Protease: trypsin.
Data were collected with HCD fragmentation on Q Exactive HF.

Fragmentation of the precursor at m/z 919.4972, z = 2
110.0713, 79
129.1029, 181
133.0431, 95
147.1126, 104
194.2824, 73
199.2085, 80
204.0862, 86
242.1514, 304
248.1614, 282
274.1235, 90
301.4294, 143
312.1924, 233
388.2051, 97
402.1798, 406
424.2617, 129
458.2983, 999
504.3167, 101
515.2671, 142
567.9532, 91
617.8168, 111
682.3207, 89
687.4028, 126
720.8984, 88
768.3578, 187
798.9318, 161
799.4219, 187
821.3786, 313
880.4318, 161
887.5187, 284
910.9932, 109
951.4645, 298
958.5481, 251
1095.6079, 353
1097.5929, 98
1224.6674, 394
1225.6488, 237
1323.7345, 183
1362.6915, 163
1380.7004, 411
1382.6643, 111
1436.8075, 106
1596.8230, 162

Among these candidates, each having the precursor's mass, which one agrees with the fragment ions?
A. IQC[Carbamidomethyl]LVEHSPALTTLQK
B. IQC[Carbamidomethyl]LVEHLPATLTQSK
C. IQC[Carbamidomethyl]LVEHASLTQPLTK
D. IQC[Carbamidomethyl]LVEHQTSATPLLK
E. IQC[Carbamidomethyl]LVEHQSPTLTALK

C. For the b and y ions, the match counts are 12 for A, 12 for B, 18 for C, 12 for D and 12 for E.

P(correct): 99%
Marked peaks: 147.1126: y1 | 248.1614: y2 | 458.2983: y4 | 687.4028: y6 | 887.5187: y8 | 958.5481: y9 | 1095.6079: y10 | 1224.6674: y11 | 1323.7345: y12 | 1436.8075: y13 | 1596.8230: y14 | 798.9318: y14^2 | 242.1514: b2 | 402.1798: b3 | 515.2671: b4 | 880.4318: b7 | 951.4645: b8 | 1380.7004: b12 | 129.1029: y1-H2O | 617.8168: b11-H2O^2 | 1362.6915: b12-H2O | 910.9932: parent-NH3^2 | 274.1235: int(C[Carbamidomethyl]L) | 312.1924: int(PLT) | 110.0713: immonium H | 133.0431: immonium C(cam)